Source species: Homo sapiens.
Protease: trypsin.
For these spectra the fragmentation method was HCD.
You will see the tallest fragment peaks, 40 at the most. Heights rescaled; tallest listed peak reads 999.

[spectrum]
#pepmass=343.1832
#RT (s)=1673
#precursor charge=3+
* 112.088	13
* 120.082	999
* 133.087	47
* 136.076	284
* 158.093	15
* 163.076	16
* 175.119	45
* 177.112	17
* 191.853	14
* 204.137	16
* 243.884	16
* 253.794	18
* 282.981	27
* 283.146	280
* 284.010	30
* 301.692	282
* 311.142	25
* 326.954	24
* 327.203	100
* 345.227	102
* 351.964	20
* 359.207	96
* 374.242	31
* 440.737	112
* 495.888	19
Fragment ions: 112.088 -> imm. R-NH3 | 120.082 -> imm. F | 136.076 -> imm. Y | 158.093 -> y1-NH3 | 175.119 -> y1 | 283.146 -> a2 | 301.692 -> y5 2+ | 311.142 -> b2 | 345.227 -> y3 | 359.207 -> y6 2+ | 440.737 -> y7 2+
Proposed peptides:
#1 FYDTRGLR (secure, 99%)
Calculated monoisotopic mass: 1026.5247 Da
Mass error: +3.0 ppm
Protein: NF-kappa-B inhibitor-interacting Ras-like protein 2 (NKIRAS2, Q9NYR9)
Position in protein: 59-66
Organism: Homo sapiens
Neutral mass: 1026.528 Da
Order not fixed by the main ion series: T4-R5, G6-L7